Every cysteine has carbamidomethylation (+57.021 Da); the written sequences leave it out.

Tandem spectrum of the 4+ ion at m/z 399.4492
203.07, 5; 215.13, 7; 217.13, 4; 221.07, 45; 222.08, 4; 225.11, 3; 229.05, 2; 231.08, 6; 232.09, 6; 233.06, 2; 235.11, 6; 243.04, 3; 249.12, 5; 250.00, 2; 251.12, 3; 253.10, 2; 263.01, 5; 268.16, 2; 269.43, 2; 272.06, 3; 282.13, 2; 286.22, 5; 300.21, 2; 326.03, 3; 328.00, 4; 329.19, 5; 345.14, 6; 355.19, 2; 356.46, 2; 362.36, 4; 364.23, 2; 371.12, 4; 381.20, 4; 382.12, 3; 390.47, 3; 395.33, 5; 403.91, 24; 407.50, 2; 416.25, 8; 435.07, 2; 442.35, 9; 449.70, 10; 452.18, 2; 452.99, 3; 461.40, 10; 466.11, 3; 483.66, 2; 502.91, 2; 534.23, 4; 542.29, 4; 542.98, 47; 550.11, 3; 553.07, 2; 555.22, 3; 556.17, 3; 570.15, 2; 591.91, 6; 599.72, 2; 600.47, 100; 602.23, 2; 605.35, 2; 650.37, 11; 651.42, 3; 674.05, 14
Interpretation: FTFDYDRPHAIGR
Chance of being right: 99%
Formula: C73H103N21O20 | Explained intensity: 61% | Bonds covered: 9 of 12 | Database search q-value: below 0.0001 | Protein match: Probable glycine dehydrogenase (decarboxylating) subunit 2 (gcvPB, P54377) | Organism: Bacillus subtilis | Measured neutral mass: 1593.768 Da | Residues whose order the peaks leave open: F1-T2, P8-H9, G12-R13
Peak annotations: 232.09 -> y2, 345.14 -> y3, 416.25 -> y4, 650.37 -> y6, 403.91 -> y7(2+), 461.40 -> y8(2+), 542.98 -> y9(2+), 600.47 -> y10(2+), 674.05 -> y11(2+), 249.12 -> b2, 221.07 -> a2, 651.42 -> y6 M+1

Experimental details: This one is from Bacillus subtilis subsp. subtilis NCIB 3610 = ATCC 6051 = DSM 10. The sample: strain: NCIB 3610; material: pellicle biofilm cells; time: 28 h. Protein cleavage by trypsin. Acquired with HCD fragmentation. Low-resolution MS/MS; allow 0.5 m/z on fragment masses.